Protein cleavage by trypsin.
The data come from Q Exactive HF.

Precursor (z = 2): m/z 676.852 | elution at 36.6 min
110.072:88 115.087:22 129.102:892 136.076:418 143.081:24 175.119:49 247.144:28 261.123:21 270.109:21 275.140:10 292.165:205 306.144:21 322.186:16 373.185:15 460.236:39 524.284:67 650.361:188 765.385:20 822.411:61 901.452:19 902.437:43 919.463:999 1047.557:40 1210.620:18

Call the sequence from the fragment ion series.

From precursor m/z 676.852 and charge 2+, the neutral mass comes to 1351.689 Da.

y ions in order from the C-terminus, measured from water plus a proton (19.018):
y1 175.119: +156.101 = R
y2 322.186: +147.067 = F
y(n) 650.361: +328.175 = unidentified residues
y(n) 765.385: +115.024 = D
y(n) 822.411: +57.026 = G
y(n) 919.463: +97.052 = P
y(n) 1047.557: +128.094 = K
y(n) 1210.620: +163.063 = Y
Delta mass, final y ion to intact peptide (MH+): 142.08 = a mass that would fit A + A

b ions, from the N-terminus, starting at a proton (1.007):
b2 143.081: +142.074 = a mass that would fit A + A
b3 306.144: +163.063 = Y

Sequence with mass gaps: {142.074}YKPGD{328.175}FR.

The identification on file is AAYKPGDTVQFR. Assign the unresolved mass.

142.074: AA, 142.074 by calculation
328.175: TVQ, 328.175 by calculation
The peptide's calculated mass is 1351.688 Da.

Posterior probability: 99%
Matched peaks:
115.087,a2
136.076,imm. Y
143.081,b2
175.119,y1
270.109,internal-PGD
292.165,internal-YK
306.144,b3
322.186,y2
460.236,y8++
524.284,y9++
650.361,y5
765.385,y6
822.411,y7
901.452,y8-H2O
902.437,y8-NH3
919.463,y8
1047.557,y9
1210.620,y10